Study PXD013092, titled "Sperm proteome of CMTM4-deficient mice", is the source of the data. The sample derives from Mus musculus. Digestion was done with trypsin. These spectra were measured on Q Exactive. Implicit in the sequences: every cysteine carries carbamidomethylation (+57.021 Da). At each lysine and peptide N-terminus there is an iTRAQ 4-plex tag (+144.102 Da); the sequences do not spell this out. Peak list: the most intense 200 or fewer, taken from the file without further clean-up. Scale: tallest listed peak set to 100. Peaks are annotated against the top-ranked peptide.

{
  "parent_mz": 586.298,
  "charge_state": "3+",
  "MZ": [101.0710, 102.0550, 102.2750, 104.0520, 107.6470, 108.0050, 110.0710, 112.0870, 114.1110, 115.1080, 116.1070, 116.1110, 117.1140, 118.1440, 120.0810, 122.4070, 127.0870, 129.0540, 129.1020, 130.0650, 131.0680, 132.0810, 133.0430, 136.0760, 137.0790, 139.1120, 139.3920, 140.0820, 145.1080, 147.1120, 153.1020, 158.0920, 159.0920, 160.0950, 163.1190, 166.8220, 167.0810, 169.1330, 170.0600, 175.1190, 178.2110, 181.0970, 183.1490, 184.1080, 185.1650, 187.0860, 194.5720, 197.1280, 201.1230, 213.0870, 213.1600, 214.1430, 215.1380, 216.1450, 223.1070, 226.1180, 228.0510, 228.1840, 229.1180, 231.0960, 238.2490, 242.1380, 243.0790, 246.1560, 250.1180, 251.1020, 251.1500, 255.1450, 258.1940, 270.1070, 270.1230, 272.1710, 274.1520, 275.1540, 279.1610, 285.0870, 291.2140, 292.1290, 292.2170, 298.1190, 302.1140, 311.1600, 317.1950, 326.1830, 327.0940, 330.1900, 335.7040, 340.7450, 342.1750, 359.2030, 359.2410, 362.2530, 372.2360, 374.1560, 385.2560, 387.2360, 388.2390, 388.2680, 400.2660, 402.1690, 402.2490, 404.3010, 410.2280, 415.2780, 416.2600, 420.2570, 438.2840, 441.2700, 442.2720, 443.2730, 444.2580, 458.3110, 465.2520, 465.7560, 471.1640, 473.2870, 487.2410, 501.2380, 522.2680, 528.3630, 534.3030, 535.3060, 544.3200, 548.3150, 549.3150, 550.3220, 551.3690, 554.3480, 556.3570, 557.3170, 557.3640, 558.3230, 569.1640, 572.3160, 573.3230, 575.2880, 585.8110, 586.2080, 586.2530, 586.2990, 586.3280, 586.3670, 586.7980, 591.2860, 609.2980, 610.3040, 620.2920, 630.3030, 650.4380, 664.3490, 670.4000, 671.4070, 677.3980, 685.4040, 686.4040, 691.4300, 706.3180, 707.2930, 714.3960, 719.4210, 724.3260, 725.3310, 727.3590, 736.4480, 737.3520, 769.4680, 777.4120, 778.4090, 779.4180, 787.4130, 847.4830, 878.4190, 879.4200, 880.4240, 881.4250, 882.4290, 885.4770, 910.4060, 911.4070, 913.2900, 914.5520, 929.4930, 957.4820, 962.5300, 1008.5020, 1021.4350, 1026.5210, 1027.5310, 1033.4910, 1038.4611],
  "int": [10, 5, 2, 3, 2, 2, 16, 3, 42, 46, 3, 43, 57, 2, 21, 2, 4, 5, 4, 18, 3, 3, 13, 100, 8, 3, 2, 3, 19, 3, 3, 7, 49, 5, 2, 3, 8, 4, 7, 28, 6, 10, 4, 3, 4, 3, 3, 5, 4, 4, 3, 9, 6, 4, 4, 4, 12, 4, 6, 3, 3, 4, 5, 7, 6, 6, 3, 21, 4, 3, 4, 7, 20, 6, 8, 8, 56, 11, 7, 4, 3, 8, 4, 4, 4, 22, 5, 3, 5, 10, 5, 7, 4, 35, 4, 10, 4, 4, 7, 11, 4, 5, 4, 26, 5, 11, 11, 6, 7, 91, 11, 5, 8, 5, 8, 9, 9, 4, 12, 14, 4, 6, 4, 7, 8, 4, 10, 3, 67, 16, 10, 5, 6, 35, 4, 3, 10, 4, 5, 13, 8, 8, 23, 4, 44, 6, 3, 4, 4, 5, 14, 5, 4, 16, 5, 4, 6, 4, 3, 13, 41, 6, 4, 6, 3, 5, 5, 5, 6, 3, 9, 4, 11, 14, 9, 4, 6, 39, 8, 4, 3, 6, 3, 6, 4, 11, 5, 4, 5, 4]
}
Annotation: [(101.0710, "Imm-Q"), (112.0870, "Imm-R-NH3"), (114.1110, "reporter"), (115.1080, "reporter"), (116.1070, "reporter"), (116.1110, "reporter"), (117.1140, "reporter"), (136.0760, "Imm-Y"), (137.0790, "Imm-Y M+1"), (145.1080, "tag ion"), (158.0920, "y1-NH3"), (159.0920, "Imm-W"), (160.0950, "Imm-W M+1"), (175.1190, "y1"), (216.1450, "b1"), (223.1070, "internal SY-CO"), (251.1020, "internal SY"), (255.1450, "y2-NH3"), (272.1710, "y2"), (292.1290, "internal YQ"), (302.1140, "internal WD"), (330.1900, "b3"), (342.1750, "y3-NH3"), (359.2030, "y3"), (415.2780, "a4"), (443.2730, "b4"), (522.2680, "y4"), (528.3630, "a5"), (556.3570, "b5"), (557.3640, "b5 M+1"), (586.2990, "p+++"), (591.2860, "y5-H2O"), (609.2980, "y5"), (610.3040, "y5 M+1"), (691.4300, "a6"), (706.3180, "y6-H2O"), (707.2930, "y6-NH3"), (719.4210, "b6"), (724.3260, "y6"), (725.3310, "y6 M+1"), (847.4830, "b7"), (910.4060, "y7"), (911.4070, "y7 M+1"), (1021.4350, "y8-NH3"), (1038.4611, "y8")]
Putative peptide: AGGLIYQWDSYSPR - 0.99
PTMs: only the fixed ones
Bond coverage: 12 of 13
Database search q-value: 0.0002
Protein match: Trafficking protein particle complex subunit 4 (Trappc4, Q9ES56)
Taxon: Mus musculus
Precursor neutral mass: 1755.872 Da
Residues whose order the peaks leave open: none